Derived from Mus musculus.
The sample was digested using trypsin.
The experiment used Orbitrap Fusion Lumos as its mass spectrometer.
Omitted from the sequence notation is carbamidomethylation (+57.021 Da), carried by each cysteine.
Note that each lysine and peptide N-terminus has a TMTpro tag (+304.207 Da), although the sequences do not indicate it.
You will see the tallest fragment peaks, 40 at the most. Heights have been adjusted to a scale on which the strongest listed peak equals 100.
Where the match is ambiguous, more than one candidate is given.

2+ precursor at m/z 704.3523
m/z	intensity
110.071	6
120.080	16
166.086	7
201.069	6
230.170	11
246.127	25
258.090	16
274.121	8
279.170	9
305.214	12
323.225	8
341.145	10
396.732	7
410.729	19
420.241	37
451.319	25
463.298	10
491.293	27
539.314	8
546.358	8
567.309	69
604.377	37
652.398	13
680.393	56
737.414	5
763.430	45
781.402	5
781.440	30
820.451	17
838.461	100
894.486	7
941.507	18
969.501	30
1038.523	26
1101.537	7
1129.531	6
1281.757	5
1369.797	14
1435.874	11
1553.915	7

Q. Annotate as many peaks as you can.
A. imm(F) = 120.080; y1 = 166.086; int CL-CO = 246.127; int CL = 274.121; y2 = 279.170; intact tag = 305.214; b1 = 420.241; a2 = 539.314; b2 = 567.309; a3 = 652.398; b3 = 680.393; b4-H2O = 763.430; b4 = 781.440; b5-H2O = 820.451; b5 = 838.461; a6 = 941.507; b6 = 969.501; a7 = 1101.537; b7 = 1129.531

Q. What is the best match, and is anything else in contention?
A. DFLTGMCLF
Estimated probability: 0.99

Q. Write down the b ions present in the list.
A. b1, b2, b3, b4, b5, b6 and b7.

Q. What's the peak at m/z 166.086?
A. m/z 166.086 is identified as y1, representing the last residue (F), charge 1+.

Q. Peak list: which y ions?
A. y1 and y2.